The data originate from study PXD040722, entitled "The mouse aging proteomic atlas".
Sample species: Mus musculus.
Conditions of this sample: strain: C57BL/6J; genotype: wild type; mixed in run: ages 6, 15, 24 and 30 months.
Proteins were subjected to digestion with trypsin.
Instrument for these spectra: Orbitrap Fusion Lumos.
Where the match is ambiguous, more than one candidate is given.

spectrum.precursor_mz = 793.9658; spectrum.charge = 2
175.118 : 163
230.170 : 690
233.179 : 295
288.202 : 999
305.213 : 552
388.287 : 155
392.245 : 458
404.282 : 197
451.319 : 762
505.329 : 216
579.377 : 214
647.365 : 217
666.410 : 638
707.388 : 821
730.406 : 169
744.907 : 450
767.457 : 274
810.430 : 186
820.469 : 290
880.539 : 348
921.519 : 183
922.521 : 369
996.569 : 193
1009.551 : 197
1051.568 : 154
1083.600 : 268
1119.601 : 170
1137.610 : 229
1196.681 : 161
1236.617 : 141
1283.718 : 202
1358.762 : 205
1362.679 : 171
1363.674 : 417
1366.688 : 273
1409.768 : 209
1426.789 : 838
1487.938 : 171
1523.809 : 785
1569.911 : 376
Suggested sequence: (tmtpro)-SLSDLTSQK(tmtpro)
Conf.: 99%
Monoisotopic mass: 1585.9172 Da; Matched intensity: 34%; Neutral mass: 1585.917 Da; Order taken from the database: S3-D4
Fragment ions: 451.319 = y1, 579.377 = y2, 666.410 = y3, 767.457 = y4, 880.539 = y5, 392.245 = b1, 505.329 = b2, 707.388 = b4, 820.469 = b5, 921.519 = b6, 305.213 = whole tag